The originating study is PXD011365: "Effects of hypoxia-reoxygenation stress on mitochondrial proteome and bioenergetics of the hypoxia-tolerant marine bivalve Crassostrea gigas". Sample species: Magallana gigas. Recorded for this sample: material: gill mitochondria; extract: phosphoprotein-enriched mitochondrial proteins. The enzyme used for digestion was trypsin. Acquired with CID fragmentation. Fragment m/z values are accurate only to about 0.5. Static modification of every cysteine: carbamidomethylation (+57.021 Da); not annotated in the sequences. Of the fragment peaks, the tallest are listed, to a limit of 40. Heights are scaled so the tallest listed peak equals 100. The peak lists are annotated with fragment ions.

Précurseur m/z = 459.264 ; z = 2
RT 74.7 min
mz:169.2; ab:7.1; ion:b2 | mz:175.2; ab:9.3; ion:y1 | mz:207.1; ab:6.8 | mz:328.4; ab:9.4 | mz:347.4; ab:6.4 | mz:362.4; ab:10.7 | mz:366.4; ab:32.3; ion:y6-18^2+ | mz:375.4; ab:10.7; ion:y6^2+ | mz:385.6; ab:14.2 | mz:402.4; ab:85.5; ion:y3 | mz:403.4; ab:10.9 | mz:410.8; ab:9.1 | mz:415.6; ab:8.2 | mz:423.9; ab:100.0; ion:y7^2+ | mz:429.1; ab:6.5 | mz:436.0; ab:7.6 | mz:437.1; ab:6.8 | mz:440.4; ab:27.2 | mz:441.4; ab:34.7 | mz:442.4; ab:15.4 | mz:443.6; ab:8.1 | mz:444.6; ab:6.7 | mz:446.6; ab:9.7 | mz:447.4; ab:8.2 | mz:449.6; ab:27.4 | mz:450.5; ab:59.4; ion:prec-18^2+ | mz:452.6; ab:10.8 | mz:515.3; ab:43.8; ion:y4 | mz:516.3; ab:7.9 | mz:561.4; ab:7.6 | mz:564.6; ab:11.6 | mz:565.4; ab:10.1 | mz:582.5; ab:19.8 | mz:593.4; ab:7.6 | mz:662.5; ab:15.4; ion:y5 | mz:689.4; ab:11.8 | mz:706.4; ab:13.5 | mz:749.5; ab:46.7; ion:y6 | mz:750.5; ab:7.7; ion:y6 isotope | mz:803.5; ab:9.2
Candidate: APSFINLR, 99%
Formula: C42H68N12O11
Calculated monoisotopic mass: 916.5131 Da
Share of listed intensity explained: 55%
Backbone bonds with an ion: 6 of 7
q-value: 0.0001
Order taken from the database: N6-L7